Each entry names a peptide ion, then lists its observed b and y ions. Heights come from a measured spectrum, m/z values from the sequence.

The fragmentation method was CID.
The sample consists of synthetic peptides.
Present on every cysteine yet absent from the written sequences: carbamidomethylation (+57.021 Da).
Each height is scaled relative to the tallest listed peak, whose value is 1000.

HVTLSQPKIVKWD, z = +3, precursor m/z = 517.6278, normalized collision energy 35
> 226.1368/50 b4^2
> 237.1346/200 b2
> 320.1241/80 y2
> 330.6894/20 y5^2
> 338.1823/20 b3
> 443.2633/160 y7^2
> 446.2560/20 b8^2
> 448.2191/50 y3
> 451.2664/40 b4
> 502.7980/80 b9^2
> 507.2926/20 y8^2
> 538.2984/50 b5
> 547.2875/40 y4
> 550.8086/50 y9^2
> 552.3322/70 b10^2
> 607.3506/80 y10^2
> 616.3797/150 b11^2
> 657.8745/1000 y11^2
> 660.3715/80 y5
> 666.3569/100 b6
> 707.4086/250 y12^2
> 788.4665/20 y6
> 885.5193/80 y7
> 1100.6099/10 y9
> 1103.6571/20 b10

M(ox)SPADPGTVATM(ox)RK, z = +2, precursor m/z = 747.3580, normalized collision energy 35
> 235.0747/30 b2
> 403.1646/10 b4
> 488.7658/110 y9^2
> 518.1915/380 b5
> 551.2970/20 y4
> 622.3341/60 y5
> 630.3243/270 y12^2
> 674.3052/30 b13^2
> 721.4025/20 y6
> 773.3134/10 b8
> 872.3818/20 b9
> 976.5244/1000 y9
> 1091.5514/20 y10
> 1259.6412/20 y12

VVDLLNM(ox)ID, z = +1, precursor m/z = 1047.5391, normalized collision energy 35
> 427.2551/20 b4
> 508.2072/110 y4
> 540.3392/40 b5
> 621.2913/70 y5
> 654.3821/80 b6
> 734.3753/90 y6
> 801.4175/470 b7
> 849.4022/120 y7
> 914.5016/1000 b8
> 948.4706/10 y8

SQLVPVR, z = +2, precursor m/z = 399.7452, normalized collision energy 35
> 216.0979/550 b2
> 329.1819/310 b3
> 356.2292/20 y6^2
> 371.2401/470 y3
> 428.2504/240 b4
> 470.3085/420 y4
> 583.3926/1000 y5

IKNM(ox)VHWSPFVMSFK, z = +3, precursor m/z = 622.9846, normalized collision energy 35
> 242.1863/40 b2
> 294.1812/30 y2
> 301.6702/50 b5^2
> 356.2292/40 b3
> 370.1996/60 b6^2
> 379.6989/20 y6^2
> 381.2133/30 y3
> 428.2253/170 y7^2
> 463.2393/60 b7^2
> 471.7413/40 y8^2
> 503.2646/20 b4
> 506.7553/290 b8^2
> 512.2537/60 y4
> 555.2817/60 b9^2
> 564.7809/30 y9^2
> 602.3331/470 b5
> 611.3221/120 y5
> 628.8159/10 b10^2
> 633.3104/60 y10^2
> 678.3501/60 b11^2
> 682.8446/50 y11^2
> 739.3920/130 b6
> 743.8703/20 b12^2
> 756.3623/60 y12^2
> 758.3906/50 y6
> 787.3864/190 b13^2
> 813.3838/1000 y13^2
> 855.4433/320 y7
> 860.9205/70 b14^2
> 877.4313/390 y14^2
> 925.4713/20 b7
> 942.4753/190 y8
> 1012.5033/40 b8
> 1128.5547/60 y9
> 1265.6135/10 y10